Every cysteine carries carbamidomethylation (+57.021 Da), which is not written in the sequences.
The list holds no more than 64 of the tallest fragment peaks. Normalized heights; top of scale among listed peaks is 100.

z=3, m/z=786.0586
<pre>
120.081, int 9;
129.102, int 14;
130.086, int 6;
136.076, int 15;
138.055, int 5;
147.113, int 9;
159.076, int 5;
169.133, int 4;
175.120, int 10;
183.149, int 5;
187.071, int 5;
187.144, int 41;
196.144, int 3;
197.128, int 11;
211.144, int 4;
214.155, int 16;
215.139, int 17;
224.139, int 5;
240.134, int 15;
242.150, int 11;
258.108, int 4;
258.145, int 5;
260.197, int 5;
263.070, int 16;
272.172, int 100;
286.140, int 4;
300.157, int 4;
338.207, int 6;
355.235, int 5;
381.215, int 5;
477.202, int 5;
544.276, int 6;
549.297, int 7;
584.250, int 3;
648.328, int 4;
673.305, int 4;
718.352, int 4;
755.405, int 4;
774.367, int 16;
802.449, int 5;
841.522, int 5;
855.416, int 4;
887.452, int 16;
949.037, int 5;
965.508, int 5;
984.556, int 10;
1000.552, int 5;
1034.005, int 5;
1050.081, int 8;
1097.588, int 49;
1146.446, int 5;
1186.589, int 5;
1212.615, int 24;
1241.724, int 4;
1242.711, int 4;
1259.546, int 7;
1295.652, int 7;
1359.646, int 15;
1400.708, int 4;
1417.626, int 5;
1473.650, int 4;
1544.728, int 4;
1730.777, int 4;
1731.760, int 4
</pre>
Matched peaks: {"175.120": "y1", "272.172": "y2", "718.352": "y6", "855.416": "y7", "1417.626": "y12", "242.150": "b2", "355.235": "b3", "224.139": "b2-H2O", "338.207": "b3-NH3", "1034.005": "b19-H2O^2", "214.155": "a2", "258.108": "int. GEA", "300.157": "int. LGE", "120.081": "immonium F"}
Possible identities: {"QLLGEATIICDSSLHFSPDPR": "probable"}
Modifications: only the fixed ones; Share of listed intensity explained: 30%; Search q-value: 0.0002; From protein: Complement component C7 (c7a, A0A8C4FDD5)

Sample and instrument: The origin of the sample is Dicentrarchus labrax. Conditions of this sample: material: blood serum. Peptides were generated by digestion with trypsin. Instrument | Orbitrap Exploris 480.